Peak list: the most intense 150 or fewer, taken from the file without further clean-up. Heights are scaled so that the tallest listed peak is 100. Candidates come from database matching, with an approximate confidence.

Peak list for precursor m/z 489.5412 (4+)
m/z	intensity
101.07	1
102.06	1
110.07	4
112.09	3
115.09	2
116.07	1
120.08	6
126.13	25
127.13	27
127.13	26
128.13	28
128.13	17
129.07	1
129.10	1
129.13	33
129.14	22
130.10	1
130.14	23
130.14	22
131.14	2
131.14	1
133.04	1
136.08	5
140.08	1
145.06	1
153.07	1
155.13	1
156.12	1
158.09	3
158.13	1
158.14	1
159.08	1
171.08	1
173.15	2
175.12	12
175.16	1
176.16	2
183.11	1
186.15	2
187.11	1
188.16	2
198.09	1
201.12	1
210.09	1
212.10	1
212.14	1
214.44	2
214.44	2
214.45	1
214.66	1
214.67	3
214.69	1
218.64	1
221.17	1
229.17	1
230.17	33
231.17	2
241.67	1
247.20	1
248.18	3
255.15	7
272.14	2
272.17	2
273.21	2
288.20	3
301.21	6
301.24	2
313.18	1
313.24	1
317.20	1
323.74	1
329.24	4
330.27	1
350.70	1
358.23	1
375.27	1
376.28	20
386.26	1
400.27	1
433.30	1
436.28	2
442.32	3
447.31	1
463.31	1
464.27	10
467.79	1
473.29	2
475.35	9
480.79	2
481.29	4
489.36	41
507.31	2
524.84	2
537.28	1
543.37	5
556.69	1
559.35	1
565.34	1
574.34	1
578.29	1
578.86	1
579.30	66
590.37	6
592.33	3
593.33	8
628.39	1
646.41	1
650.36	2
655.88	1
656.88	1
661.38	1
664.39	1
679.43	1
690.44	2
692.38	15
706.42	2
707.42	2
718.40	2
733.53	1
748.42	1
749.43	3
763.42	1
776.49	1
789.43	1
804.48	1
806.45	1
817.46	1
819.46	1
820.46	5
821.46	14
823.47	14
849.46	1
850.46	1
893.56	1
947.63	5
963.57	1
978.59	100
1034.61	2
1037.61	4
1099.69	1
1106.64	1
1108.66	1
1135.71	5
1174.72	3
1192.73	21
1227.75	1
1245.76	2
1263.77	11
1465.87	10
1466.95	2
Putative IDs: {"[+229.1629]-AYDIAGSTK[+229.1629]DVK[+229.1629]": 0.99}
Modifications: a TMT 6/10/11-plex tag on the N-terminus, a TMT 6/10/11-plex tag on K9 and a TMT 6/10/11-plex tag on K12
Chemical formula: C79[13C]12H150N17[15N]3O26
Monoisotopic mass: 1954.1344 Da
Mass error: +0.7 ppm
Explained intensity: 56%
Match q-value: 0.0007
Protein match: DNA topoisomerase 2-alpha (TOP2A, P11388)
Residues: 243-254
Species: Homo sapiens
Matched peaks:
- 376.28: y1
- 475.35: y2
- 590.37: y3
- 947.63: y4
- 524.84: y5^2
- 1135.71: y6
- 1192.73: y7
- 1263.77: y8
- 301.21: b1
- 464.27: b2
- 579.30: b3
- 692.38: b4
- 763.42: b5
- 559.35: y6-18^2
- 1174.72: y7-18
- 1245.76: y8-18
- 819.46: y11-17^2
- 273.21: a1
- 436.28: a2
- 664.39: a4
- 574.34: int TK[+229.1629]D
- 136.08: immonium Y
- 230.17: whole tag
- 126.13: reporter
- 127.13: reporter
- 127.13: reporter
- 128.13: reporter
- 128.13: reporter
- 129.13: reporter
- 129.14: reporter
- 130.14: reporter
- 130.14: reporter
- 131.14: reporter
- 131.14: reporter
- 231.17: whole tag isotope

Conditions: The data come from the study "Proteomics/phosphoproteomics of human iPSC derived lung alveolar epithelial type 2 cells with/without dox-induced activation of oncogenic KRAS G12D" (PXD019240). Sample: Homo sapiens. The sample: strain: iPSC line with NKX2-1 GFP and SFTPC tdTomato reporters; material: iPSC-derived alveolar epithelial type 2 cells; genotype: doxycycline-inducible KRAS G12D in AAVS1; extract: whole proteome; tmt mix: doxycycline vs vehicle. Protease: trypsin. Analysis was carried out on Q Exactive HF-X. The peak lists were processed by MaxQuant, which moves fragments of known charge to their 1+ m/z.